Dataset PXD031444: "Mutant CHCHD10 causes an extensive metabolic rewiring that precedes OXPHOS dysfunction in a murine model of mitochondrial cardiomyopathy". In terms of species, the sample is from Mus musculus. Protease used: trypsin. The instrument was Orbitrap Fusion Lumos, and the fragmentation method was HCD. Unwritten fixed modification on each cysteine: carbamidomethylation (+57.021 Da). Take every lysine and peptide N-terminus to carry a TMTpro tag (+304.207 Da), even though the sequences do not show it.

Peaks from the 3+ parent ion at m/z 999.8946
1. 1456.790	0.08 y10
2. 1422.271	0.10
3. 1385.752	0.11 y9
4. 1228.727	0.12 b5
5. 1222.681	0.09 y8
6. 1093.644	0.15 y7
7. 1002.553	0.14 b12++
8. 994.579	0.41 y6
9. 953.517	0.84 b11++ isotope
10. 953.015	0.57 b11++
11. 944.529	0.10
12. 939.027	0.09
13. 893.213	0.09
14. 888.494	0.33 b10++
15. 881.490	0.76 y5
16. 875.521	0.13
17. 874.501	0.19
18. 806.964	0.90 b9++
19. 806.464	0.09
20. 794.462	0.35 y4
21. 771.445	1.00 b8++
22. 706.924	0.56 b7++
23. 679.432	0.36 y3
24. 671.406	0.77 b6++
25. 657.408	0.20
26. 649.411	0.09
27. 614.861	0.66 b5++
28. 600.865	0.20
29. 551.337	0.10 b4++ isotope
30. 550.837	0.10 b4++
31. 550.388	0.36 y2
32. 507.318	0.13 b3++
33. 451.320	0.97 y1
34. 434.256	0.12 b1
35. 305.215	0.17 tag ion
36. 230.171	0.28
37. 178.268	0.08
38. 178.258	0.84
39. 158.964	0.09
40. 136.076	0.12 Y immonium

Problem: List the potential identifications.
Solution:
#1 EKFSQLAEAYEVLSDEVK - high

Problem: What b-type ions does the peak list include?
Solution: b1, b3, b4, b5, b6, b7, b8, b9, b10, b11 and b12.

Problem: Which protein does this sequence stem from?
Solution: DnaJ homolog subfamily A member 3, mitochondrial (Dnaja3, Q99M87), residues 133 to 150.

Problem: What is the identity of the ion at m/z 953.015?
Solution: The peak at m/z 953.015 is assigned to b11++, which represents the first 11 residues (EKFSQLAEAYE), charge 2+.